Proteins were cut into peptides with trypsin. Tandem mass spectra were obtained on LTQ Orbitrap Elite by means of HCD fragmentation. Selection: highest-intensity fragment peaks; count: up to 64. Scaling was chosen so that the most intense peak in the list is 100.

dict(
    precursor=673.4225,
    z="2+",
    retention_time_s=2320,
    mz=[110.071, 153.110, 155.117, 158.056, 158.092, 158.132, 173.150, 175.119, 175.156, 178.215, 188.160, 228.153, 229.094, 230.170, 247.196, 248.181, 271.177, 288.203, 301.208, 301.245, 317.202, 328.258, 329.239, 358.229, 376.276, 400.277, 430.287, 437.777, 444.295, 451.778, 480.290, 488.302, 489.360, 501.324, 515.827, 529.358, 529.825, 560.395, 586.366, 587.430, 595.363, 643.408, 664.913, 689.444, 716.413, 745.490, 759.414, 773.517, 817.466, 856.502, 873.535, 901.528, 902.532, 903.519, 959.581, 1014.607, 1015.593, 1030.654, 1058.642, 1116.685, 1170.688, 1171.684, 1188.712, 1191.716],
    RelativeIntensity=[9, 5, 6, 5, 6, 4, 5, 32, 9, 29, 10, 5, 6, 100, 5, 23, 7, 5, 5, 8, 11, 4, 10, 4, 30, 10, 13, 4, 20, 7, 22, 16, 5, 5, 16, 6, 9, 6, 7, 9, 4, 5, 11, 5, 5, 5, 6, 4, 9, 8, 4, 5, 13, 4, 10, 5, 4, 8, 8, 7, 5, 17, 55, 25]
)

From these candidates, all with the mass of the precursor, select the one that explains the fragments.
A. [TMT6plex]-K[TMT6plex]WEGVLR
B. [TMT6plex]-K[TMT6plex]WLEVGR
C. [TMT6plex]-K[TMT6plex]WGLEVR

Answer: A ([TMT6plex]-K[TMT6plex]WEGVLR).

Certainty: 95%
Assigned peaks:
| m/z | ion |
|---|---|
| 158.092 | y1-NH3 |
| 175.119 | y1 |
| 230.170 | intact tag |
| 271.177 | y2-NH3 |
| 288.203 | y2 |
| 444.295 | y4 |
| 480.290 | b4(2+) |
| 529.825 | b5(2+) |
| 586.366 | b6(2+) |
| 587.430 | b1 |
| 664.913 | parent-NH3(2+) |
| 759.414 | y6 |
| 773.517 | b2 |
| 959.581 | b4 |
| 1058.642 | b5 |